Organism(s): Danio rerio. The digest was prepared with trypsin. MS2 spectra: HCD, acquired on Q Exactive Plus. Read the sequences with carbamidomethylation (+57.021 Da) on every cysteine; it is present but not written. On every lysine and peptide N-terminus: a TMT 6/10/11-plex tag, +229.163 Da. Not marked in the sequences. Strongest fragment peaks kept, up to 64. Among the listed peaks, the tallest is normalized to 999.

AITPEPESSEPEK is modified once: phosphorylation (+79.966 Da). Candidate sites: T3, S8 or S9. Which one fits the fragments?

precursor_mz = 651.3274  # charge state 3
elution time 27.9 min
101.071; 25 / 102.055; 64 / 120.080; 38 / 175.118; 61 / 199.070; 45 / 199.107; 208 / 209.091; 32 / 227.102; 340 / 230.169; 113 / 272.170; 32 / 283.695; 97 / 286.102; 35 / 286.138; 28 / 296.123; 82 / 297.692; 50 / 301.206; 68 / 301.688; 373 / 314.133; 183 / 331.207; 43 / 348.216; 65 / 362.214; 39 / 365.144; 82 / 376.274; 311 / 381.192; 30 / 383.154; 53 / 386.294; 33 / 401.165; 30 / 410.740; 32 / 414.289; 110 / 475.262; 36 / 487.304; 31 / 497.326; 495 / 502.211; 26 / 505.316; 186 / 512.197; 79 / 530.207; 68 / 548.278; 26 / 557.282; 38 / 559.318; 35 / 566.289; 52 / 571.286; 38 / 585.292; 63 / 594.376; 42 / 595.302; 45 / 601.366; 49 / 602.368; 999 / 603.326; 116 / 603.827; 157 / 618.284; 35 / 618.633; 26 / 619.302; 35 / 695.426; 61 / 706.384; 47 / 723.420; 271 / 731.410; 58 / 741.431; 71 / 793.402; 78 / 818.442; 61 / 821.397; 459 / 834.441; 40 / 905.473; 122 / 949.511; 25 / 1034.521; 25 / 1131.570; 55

Site assignment: T3 (AIT[+79.9663]PEPESSEPEK). Supporting ion data: b5 at 821.397, y6 at 905.473 and y8 at 1131.570. Fit: T3, not S8. Ion(s) y5 at 818.442, b5 at 821.397 and y6 at 905.473: match for T3, no match for S9.

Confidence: 99%
Matched peaks: 102.055 = immonium E, 199.107 = internal PE-CO, 209.091 = internal PE-H2O, 227.102 = internal PE, 230.169 = tag ion, 296.123 = internal PES-H2O, 301.206 = b1, 301.688 = y3²⁺, 314.133 = internal PES, 376.274 = y1, 386.294 = a2, 401.165 = internal PESS, 414.289 = b2, 487.304 = y2-H2O, 497.326 = b3-H3PO4, 505.316 = y2, 530.207 = internal PESSE, 557.282 = y8-H2O²⁺, 566.289 = y8²⁺, 594.376 = b4-H3PO4, 595.302 = b3, 602.368 = y3, 723.420 = b5-H3PO4, 731.410 = y4, 793.402 = a5, 818.442 = y5, 821.397 = b5, 905.473 = y6, 949.511 = b7-H3PO4, 1034.521 = y7, 1131.570 = y8